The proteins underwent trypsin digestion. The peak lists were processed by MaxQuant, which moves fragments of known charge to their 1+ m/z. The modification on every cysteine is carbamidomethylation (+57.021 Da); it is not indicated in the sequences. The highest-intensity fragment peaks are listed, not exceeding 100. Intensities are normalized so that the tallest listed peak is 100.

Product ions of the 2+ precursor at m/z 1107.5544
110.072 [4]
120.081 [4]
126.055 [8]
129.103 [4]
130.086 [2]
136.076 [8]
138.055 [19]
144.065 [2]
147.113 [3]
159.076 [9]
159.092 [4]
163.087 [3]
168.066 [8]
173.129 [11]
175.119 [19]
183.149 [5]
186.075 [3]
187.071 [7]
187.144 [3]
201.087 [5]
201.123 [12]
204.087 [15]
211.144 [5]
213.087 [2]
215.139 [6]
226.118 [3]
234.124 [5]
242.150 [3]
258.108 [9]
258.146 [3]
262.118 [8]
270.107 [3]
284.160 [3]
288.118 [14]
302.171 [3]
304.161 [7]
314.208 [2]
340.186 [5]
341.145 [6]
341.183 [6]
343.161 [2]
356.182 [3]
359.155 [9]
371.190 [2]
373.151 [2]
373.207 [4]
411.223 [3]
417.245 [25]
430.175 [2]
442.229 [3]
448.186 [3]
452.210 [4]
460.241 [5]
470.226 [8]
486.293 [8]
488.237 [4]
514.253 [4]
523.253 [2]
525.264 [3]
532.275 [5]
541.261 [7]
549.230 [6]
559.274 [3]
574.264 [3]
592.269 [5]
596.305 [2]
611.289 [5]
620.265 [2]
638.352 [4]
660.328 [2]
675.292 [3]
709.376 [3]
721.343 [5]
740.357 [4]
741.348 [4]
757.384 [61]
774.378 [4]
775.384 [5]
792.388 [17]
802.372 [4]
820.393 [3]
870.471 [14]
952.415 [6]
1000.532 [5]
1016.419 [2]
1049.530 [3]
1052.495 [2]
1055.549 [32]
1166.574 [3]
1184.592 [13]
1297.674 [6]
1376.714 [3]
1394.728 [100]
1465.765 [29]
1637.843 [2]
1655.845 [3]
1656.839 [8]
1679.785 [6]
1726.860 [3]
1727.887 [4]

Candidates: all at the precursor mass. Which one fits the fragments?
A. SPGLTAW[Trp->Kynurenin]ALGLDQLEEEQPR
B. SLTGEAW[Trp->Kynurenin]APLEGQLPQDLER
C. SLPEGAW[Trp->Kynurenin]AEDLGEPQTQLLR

Which one? B, SLTGEAW[Trp->Kynurenin]APLEGQLPQDLER. b and y ions that find a matching peak: 1 for A, 19 for B and 2 for C.

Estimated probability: 0.90
Peak assignments: 175.119 [y1]; 304.161 [y2]; 417.245 [y3]; 532.275 [y4]; 660.328 [y5]; 757.384 [y6]; 870.471 [y7]; 1055.549 [y9]; 1184.592 [y10]; 1297.674 [y11]; 1394.728 [y12]; 1465.765 [y13]; 1655.845 [y14]; 1726.860 [y15]; 201.123 [b2]; 302.171 [b3]; 488.237 [b5]; 559.274 [b6]; 820.393 [b8]; 740.357 [y6-NH3]; 1166.574 [y10-H2O]; 1376.714 [y12-H2O]; 1637.843 [y14-H2O]; 284.160 [b3-H2O]; 341.183 [b4-H2O]; 470.226 [b5-H2O]; 541.261 [b6-H2O]; 802.372 [b8-H2O]; 173.129 [a2]; 460.241 [a5]; 792.388 [a8]; 159.076 [internal TG]; 183.149 [internal PL-CO]; 187.071 [internal GE]; 187.144 [internal LT-CO]; 201.087 [internal EA]; 211.144 [internal PL]; 215.139 [internal LT]; 226.118 [internal PQ]; 234.124 [internal AW[Trp->Kynurenin]-CO]; 242.150 [internal QL]; 258.108 [internal GEA]; 262.118 [internal AW[Trp->Kynurenin]]; 270.107 [internal TGE-H2O]; 288.118 [internal TGE]; 340.186 [internal PLE]; 341.145 [internal PQD]; 359.155 [internal TGEA]; 411.223 [internal APLE]; 448.186 [internal GEAW[Trp->Kynurenin]]; 525.264 [internal PLEGQ]; 638.352 [internal PLEGQL]; 159.092 [immonium W]